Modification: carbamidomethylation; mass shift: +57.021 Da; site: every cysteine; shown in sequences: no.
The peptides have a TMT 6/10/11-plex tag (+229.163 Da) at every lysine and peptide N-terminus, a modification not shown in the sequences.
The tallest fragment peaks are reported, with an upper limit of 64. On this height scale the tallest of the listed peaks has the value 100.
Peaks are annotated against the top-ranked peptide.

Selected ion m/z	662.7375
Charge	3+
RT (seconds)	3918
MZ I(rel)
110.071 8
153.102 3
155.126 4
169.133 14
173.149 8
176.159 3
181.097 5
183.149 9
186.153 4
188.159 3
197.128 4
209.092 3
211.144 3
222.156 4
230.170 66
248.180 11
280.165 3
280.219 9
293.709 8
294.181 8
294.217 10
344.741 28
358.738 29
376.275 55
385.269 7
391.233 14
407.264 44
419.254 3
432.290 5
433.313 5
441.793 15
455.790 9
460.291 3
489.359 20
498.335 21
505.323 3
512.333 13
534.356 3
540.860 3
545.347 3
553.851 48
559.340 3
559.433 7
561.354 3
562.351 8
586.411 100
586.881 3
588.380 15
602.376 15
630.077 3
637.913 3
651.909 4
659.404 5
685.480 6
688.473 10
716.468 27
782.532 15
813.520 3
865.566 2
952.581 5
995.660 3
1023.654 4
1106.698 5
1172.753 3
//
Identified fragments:
376.275  y1 +K
489.359  y2 +L
586.411  y3 +P
293.709  y3(2+)
685.480  y4 +V
782.532  y5 +P
294.217  b1(2+) +K
716.468  b2 +E
358.738  b2(2+)
813.520  b3 +P
407.264  b3(2+)
455.790  b4(2+) +P
1023.654  b5 +L
512.333  b5(2+)
865.566  y6-H3PO4
1172.753  y9-H3PO4
586.881  y9-H3PO4(2+)
1106.698  b6-H3PO4
553.851  b6-H3PO4(2+)
602.376  b7-H3PO4(2+)
651.909  b8-H3PO4(2+)
559.433  a1
688.473  a2
995.660  a5
630.077  p-H3PO4(3+)
169.133  int. PV-CO
183.149  int. PL-CO
197.128  int. PV
211.144  int. PL
294.181  int. PVP
230.170  intact tag
Assignment: KEPPLT[+79.9663]PVPLK - 99%
Modifications: phosphorylation on T6; Precursor mass error: -1.4 ppm; Explained intensity: 71%; Bonds covered: 10 of 10; Protein match: DNA polymerase alpha catalytic subunit (POLA1, P09884); Species: Homo sapiens

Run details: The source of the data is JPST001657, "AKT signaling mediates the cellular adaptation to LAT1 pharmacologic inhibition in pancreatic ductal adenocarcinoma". The sample was sourced from Homo sapiens. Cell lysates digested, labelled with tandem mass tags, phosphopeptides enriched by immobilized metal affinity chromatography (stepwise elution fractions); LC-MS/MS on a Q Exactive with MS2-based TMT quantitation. Proteins were proteolysed with trypsin. The mass spectrometer used for acquisition was Q Exactive.